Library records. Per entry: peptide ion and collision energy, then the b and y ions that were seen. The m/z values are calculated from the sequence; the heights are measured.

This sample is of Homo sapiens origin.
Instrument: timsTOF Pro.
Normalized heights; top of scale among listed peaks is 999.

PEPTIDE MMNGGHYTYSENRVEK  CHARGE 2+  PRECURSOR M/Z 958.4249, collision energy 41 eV
434.153=649 <b4>
491.174=505 <b5>
531.325=360 <y4>
628.233=402 <b6>
645.368=340 <y5>
774.410=834 <y6>
791.296=258 <b7>
861.442=113 <y7>
892.344=206 <b8>
1024.506=227 <y8>
1125.553=999 <y9>
1288.617=834 <y10>
1425.676=268 <y11>

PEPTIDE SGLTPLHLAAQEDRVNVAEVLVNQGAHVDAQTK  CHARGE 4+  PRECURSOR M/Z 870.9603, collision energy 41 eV
248.160=372 <y2>
258.145=338 <b3>
359.193=806 <b4>
376.219=475 <y3>
399.709=365 <y7^2>
435.227=282 <y8^2>
447.256=475 <y4>
456.245=248 <b5>
463.738=675 <y9^2>
527.767=282 <y10^2>
562.283=400 <y5>
569.329=76 <b6>
584.789=999 <y11^2>
634.323=351 <y12^2>
661.352=730 <y6>
667.341=338 <b13^2>
690.865=400 <y13^2>
706.388=413 <b7>
798.410=372 <y7>
819.472=379 <b8>
840.439=152 <y16^2>
851.947=90 <b16^2>
869.448=193 <y8>
890.509=193 <b9>
901.481=158 <b17^2>
926.469=365 <y9>
937.000=193 <b18^2>
961.547=717 <b10>
1001.521=531 <b19^2>
1051.055=207 <b20^2>
1054.528=179 <y10>
1074.580=441 <y20^2>
1107.598=441 <b21^2>
1157.132=599 <b22^2>
1168.571=165 <y11>
1214.153=627 <b23^2>
1267.639=179 <y12>
1380.723=76 <y13>

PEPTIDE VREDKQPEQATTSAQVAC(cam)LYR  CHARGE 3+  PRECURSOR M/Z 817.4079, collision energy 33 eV
338.182=333 <y2>
591.299=999 <b10^2>
611.297=409 <y4>
641.823=318 <b11^2>
682.334=318 <y5>
692.347=394 <b12^2>
734.864=848 <y13^2>
735.863=151 <b13^2>
756.400=923 <b6>
771.381=802 <b14^2>
980.498=303 <y8>
982.495=454 <b8>
1067.530=409 <y9>
1269.626=318 <y11>